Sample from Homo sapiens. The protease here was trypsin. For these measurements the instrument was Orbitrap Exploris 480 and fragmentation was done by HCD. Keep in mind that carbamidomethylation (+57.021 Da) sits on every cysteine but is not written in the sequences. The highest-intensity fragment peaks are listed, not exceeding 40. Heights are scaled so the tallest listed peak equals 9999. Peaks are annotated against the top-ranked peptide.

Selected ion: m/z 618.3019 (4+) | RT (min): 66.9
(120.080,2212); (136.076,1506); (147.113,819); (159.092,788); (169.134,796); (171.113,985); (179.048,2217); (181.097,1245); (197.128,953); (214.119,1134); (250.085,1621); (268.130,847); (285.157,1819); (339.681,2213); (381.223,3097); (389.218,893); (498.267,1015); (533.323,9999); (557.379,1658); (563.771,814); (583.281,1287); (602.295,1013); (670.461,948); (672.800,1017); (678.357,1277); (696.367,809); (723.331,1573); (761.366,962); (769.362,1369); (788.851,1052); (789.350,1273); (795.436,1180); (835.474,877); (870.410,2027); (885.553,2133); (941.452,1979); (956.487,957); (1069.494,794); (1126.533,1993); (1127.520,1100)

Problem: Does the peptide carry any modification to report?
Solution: No modification to report.

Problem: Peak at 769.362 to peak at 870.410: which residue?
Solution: The gap is 101.048, which matches threonine (T), residue mass 101.048.

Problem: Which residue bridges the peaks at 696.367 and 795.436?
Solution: A residue mass of 99.068, that of valine (V), matches the observed gap of 99.069.

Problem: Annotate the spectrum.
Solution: 147.113: y1+, 159.092: imm(W), 171.113: internal AV, 214.119: b2+, 268.130: b3-NH3+, 285.157: b3+, 381.223: y3+, 498.267: b5+, 563.771: y10++, 583.281: y5+, 672.800: y12++, 678.357: b7-H2O+, 696.367: b7+, 723.331: y13++, 769.362: y6+, 788.851: y14++, 789.350: y14++ iso1, 795.436: b8+, 870.410: y7+, 941.452: y8+, 1069.494: y9+, 1126.533: y10+

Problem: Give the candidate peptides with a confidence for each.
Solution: VNAVNPTVVMTSMGQATWSDPHK
Est. probability: 0.99

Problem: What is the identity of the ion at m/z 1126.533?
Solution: Ion: y10+. m/z: 1126.533. Corresponds to the last 10 residues (GQATWSDPHK), charge 1+.

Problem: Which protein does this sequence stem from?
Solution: L-xylulose reductase (DCXR, Q7Z4W1), residues 174 to 196.

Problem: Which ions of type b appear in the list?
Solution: b2, b3, b5, b7 and b8.

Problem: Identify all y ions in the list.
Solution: y1, y3, y5, y6, y7, y8, y9, y10, y12, y13 and y14.